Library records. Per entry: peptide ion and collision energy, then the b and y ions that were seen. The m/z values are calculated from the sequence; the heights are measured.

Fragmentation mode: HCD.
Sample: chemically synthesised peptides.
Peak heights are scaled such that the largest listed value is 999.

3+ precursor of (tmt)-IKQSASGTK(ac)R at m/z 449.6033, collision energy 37
175.119	500	y1
236.178	80	b2(2+)
300.208	60	b3(2+)
345.224	120	y2
446.272	80	y3
471.349	979	b2
503.294	460	y4
590.326	999	y5
599.408	80	b3
661.363	559	y6
748.395	529	y7

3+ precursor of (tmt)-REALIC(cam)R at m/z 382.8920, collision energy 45
175.119	999	y1
193.639	190	b1(2+)
258.161	310	b2(2+)
293.679	200	b3(2+)
335.150	290	y2
350.221	80	b4(2+)
448.234	190	y3
515.314	50	b2
561.318	90	y4
586.351	110	b3
632.355	60	y5
699.435	60	b4
761.397	50	y6

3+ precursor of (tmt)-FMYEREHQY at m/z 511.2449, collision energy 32
104.051	20	Imm-M
182.081	370	y1
310.140	30	y2
377.239	80	b1
478.747	80	b5(2+)
508.279	130	b2
543.268	280	b6(2+)
611.797	999	b7(2+)
671.342	70	b3
675.827	130	b8(2+)
800.385	60	b4
1085.529	40	b6

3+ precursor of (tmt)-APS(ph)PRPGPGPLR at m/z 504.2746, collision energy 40
175.119	420	y1
270.169	40	y5(2+)
288.203	30	y2
301.207	370	b1
347.206	90	y7(2+)
385.256	20	y3
398.260	40	b2
409.710	30	b5(2+)
425.256	30	y8(2+)
442.277	30	y4
473.783	999	y9(2+)
539.330	110	y5
596.352	90	y6
693.404	599	y7

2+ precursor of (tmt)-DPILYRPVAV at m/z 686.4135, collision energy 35
118.086	10	y1
189.123	40	y2
345.197	999	b1
385.245	80	y4
442.250	40	b2
494.295	220	b6(2+)
514.319	10	y9(2+)
541.346	20	y5
555.334	140	b3
592.355	40	b8(2+)
627.874	50	b9(2+)
668.418	230	b4
704.409	40	y6
817.493	50	y7
831.481	60	b5
930.577	20	y8
1027.630	629	y9

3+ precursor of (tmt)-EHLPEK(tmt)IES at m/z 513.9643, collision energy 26
106.050	10	y1
235.092	20	y2
248.639	110	b2(2+)
305.182	190	b3(2+)
348.177	20	y3
353.708	20	b4(2+)
359.213	60	b1
418.229	90	b5(2+)
466.269	969	y6(2+)
496.272	999	b2
522.811	130	y7(2+)
596.858	240	b6(2+)
609.356	979	b3
653.400	130	b7(2+)
705.434	130	y4
717.922	40	b8(2+)
834.477	90	y5
931.530	609	y6
1044.614	10	y7

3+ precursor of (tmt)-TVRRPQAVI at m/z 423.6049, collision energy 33
132.102	999	y1
231.170	193	y2
293.697	97	b3(2+)
331.218	97	b1
342.214	161	y6(2+)
371.748	322	b4(2+)
420.274	934	b5(2+)
430.286	32	b2
469.798	97	y8(2+)
484.304	226	b6(2+)
519.822	515	b7(2+)
527.319	64	y5
569.356	322	b8(2+)
683.420	64	y6